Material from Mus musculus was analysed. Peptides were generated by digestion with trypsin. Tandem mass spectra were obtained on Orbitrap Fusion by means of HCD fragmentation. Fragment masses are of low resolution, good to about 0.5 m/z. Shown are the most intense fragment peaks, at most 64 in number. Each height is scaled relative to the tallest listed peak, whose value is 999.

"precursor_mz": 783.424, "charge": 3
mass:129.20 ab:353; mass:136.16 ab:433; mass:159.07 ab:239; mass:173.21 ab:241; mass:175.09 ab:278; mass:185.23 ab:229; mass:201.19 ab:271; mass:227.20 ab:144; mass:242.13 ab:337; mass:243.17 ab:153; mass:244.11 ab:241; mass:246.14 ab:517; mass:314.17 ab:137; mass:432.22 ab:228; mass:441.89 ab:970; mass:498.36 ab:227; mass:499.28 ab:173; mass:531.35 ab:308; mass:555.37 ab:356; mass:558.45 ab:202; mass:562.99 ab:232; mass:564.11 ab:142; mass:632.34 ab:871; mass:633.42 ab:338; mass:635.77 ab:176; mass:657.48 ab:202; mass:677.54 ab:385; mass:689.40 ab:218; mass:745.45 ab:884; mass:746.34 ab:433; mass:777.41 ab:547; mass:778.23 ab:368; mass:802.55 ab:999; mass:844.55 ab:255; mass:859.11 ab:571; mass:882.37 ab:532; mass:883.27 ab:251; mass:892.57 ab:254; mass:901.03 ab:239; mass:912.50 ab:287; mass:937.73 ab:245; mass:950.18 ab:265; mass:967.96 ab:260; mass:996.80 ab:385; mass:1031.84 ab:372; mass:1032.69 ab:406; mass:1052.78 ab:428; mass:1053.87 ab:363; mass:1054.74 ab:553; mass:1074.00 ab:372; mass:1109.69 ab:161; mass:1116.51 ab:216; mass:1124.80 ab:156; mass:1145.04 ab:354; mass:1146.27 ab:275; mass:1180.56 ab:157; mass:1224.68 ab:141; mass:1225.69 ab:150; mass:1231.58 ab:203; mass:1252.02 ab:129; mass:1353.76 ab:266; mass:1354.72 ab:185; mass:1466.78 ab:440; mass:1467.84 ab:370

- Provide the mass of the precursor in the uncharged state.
  2347.250 Da, which is the difference m/z − 1.00728 multiplied by 3.

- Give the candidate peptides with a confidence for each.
  LQLEIRAPTSDEIHITVGEAR
Match probability: 99%
Competing matches: none in contention

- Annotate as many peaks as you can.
  175.09 -> y1 +R | 246.14 -> y2 +A | 432.22 -> y4 +GE | 531.35 -> y5 +V | 632.34 -> y6 +T | 745.45 -> y7 +I | 882.37 -> y8 +H | 441.89 -> y8++ | 498.36 -> y9++ +I | 562.99 -> y10++ +E | 242.13 -> b2 +LQ | 1109.69 -> b10 | 555.37 -> b10++ | 1224.68 -> b11 +D | 1353.76 -> b12 +E | 677.54 -> b12++ | 1466.78 -> b13 +I | 802.55 -> b14++ +H | 859.11 -> b15++ +I | 950.18 -> b17-H2O++ | 777.41 -> precursor-H2O+++ | 633.42 -> y6 isotope | 746.34 -> y7 isotope | 883.27 -> y8 isotope | 1354.72 -> b12 isotope | 1467.84 -> b13 isotope

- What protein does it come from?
  Protein kinase C gamma type (Prkcg, P63318), residues 161 to 181.

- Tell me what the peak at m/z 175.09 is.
  The peak at m/z 175.09 is y1: the last residue (R), charge 1+.